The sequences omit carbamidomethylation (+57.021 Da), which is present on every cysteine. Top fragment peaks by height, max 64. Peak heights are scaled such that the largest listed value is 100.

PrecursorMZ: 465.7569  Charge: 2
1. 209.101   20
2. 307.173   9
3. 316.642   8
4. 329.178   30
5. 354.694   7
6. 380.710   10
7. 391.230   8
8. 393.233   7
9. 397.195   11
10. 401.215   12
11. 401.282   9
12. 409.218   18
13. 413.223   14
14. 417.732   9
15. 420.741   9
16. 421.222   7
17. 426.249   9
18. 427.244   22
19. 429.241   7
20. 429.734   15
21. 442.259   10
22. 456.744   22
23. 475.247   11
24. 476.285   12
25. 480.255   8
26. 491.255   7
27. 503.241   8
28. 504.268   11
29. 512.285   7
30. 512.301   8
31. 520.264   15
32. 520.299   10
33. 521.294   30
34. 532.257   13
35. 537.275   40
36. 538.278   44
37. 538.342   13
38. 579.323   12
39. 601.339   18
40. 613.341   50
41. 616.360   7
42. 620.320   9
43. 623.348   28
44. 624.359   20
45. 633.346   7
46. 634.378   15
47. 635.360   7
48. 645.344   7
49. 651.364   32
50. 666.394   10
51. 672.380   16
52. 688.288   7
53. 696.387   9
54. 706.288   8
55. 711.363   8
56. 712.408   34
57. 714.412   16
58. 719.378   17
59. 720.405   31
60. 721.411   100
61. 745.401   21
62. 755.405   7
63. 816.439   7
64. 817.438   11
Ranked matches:
* AFVTVTHR (90%)
Modified residues: none | Elemental formula: C42H67N13O11 | Calculated monoisotopic mass: 929.5083 Da | Precursor mass error: -9.7 ppm | Intensity explained: 13% | Bonds covered: 3 of 7 | From protein: Inner nuclear membrane protein Man1 (LEMD3, Q9Y2U8) | Position in protein: 627-634 | Organism: Homo sapiens
Matched peaks:
307.173	y5++
401.215	b4-H2O
413.223	y3
601.339	b6-H2O
613.341	y5
712.408	y6

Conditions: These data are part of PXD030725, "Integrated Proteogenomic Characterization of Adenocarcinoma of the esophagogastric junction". Sample: Homo sapiens. Recorded for this sample: material: esophagogastric junction tissue. Digest: trypsin. Instrument | autoflex.